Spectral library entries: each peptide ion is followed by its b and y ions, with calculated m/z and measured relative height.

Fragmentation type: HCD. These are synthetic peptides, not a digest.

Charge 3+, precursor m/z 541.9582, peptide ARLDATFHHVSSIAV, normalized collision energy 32
118.086	64	y(1)
189.123	55	y(2)
456.257	9	b(4)
456.738	12	b(8)^2
525.267	100	b(9)^2
527.294	3	b(5)
574.802	87	b(10)^2
618.318	49	b(11)^2
628.341	4	b(6)
661.834	58	b(12)^2
718.376	14	b(13)^2
753.894	20	b(14)^2
775.410	8	b(7)
912.469	47	b(8)
1049.528	4	b(9)

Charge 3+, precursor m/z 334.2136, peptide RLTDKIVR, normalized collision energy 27
175.119	23	y(1)
194.139	7	y(3)^2
258.187	12	y(4)^2
270.192	16	b(2)
274.187	91	y(2)
307.685	2	b(5)^2
315.700	2	y(5)^2
364.227	9	b(6)^2
371.240	19	b(3)
387.271	100	y(3)
413.761	2	b(7)^2
422.766	1	y(7)^2
486.267	77	b(4)
515.366	10	y(4)
614.362	34	b(5)
630.393	4	y(5)
731.441	1	y(6)

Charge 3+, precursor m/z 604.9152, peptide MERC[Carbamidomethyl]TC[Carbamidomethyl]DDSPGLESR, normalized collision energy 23
261.090	4	b(2)
262.151	6	y(2)
329.680	100	y(6)^2
339.639	1	b(5)^2
373.196	14	y(7)^2
391.194	8	y(3)
417.191	2	b(3)
419.654	6	b(6)^2
477.167	13	b(7)^2
504.278	5	y(4)
534.681	34	b(8)^2
561.299	23	y(5)
568.238	3	y(10)^2
577.222	2	b(4)
578.197	57	b(9)^2
626.723	4	b(10)^2
655.234	3	b(11)^2
658.352	86	y(6)
678.270	4	b(5)
711.776	2	b(12)^2
745.384	13	y(7)
776.297	2	b(13)^2
776.828	6	y(13)^2
838.300	2	b(6)
841.349	4	y(14)^2
860.411	7	y(8)
953.327	3	b(7)
975.438	6	y(9)
1068.354	7	b(8)
1155.386	26	b(9)

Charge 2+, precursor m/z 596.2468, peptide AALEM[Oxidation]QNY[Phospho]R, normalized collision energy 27
143.081	13	b(2)
175.119	8	y(1)
256.166	22	b(3)
385.208	11	b(4)
404.146	15	y(5)^2
418.149	8	y(2)
468.668	21	y(6)^2
525.210	100	y(7)^2
532.192	19	y(3)
560.728	16	y(8)^2
660.250	8	y(4)
774.345	2	b(7)
807.286	44	y(5)
936.328	33	y(6)
1017.375	2	b(8)
1049.412	11	y(7)

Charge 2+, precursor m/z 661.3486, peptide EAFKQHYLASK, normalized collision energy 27
147.113	27	y(1)
201.087	34	b(2)
234.145	76	y(2)
305.182	66	y(3)
348.155	14	b(3)
418.266	34	y(4)
452.719	3	b(7)^2
476.250	8	b(4)
487.775	42	y(8)^2
509.261	9	b(8)^2
544.780	16	b(9)^2
561.309	100	y(9)^2
581.329	42	y(5)
588.296	25	b(10)^2
596.827	54	y(10)^2
604.309	41	b(5)
718.388	65	y(6)
741.368	19	b(6)
846.447	73	y(7)
904.431	16	b(7)
974.542	36	y(8)
1017.515	31	b(8)
1088.552	40	b(9)
1121.610	14	y(9)
1175.584	16	b(10)

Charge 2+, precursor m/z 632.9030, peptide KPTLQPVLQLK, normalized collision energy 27
147.113	37	y(1)
226.155	51	b(2)
260.197	47	y(2)
382.737	4	b(7)^2
388.255	20	y(3)
439.279	10	b(8)^2
440.287	14	b(4)
501.340	16	y(4)
503.308	18	b(9)^2
559.850	18	b(10)^2
568.345	51	b(5)
568.856	100	y(10)^2
697.461	92	y(6)
764.466	22	b(7)
825.519	25	y(7)
877.551	31	b(8)
938.603	24	y(8)
1005.609	59	b(9)
1039.651	49	y(9)
1118.693	35	b(10)
1136.704	65	y(10)

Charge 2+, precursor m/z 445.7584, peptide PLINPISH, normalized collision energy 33
156.077	100	y(1)
211.144	37	b(2)
243.109	34	y(2)
324.228	13	b(3)
356.193	3	y(3)
438.271	9	b(4)
453.246	26	y(4)
535.324	2	b(5)
567.289	10	y(5)
680.373	10	y(6)
793.457	6	y(7)

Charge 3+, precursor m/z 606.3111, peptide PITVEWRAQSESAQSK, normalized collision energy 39
147.113	83	y(1)
211.144	69	b(2)
234.145	100	y(2)
312.192	26	b(3)
362.203	15	y(3)
433.241	13	y(4)
520.273	18	y(5)
546.276	5	y(10)^2
639.315	25	y(11)^2
649.315	5	y(6)
703.837	12	y(12)^2
736.347	11	y(7)
753.371	11	y(13)^2
803.895	32	y(14)^2
860.437	11	y(15)^2
935.443	8	y(9)
1091.544	5	y(10)
1277.623	6	y(11)
1406.666	8	y(12)

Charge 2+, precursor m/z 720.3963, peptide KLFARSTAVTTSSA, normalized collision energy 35
177.087	100	y(2)
242.186	15	b(2)
264.119	38	y(3)
365.167	10	y(4)
389.255	5	b(3)
402.740	4	b(7)^2
438.259	30	b(8)^2
460.292	1	b(4)
466.214	10	y(5)
487.793	56	b(9)^2
538.317	35	b(10)^2
588.840	17	b(11)^2
616.393	9	b(5)
632.356	7	b(12)^2
675.872	5	b(13)^2
703.425	4	b(6)
804.473	9	b(7)
875.510	41	b(8)
974.578	68	b(9)
980.501	4	y(10)
1051.538	6	y(11)
1075.626	22	b(10)
1176.674	10	b(11)
1198.606	22	y(12)
1263.706	5	b(12)
1311.690	7	y(13)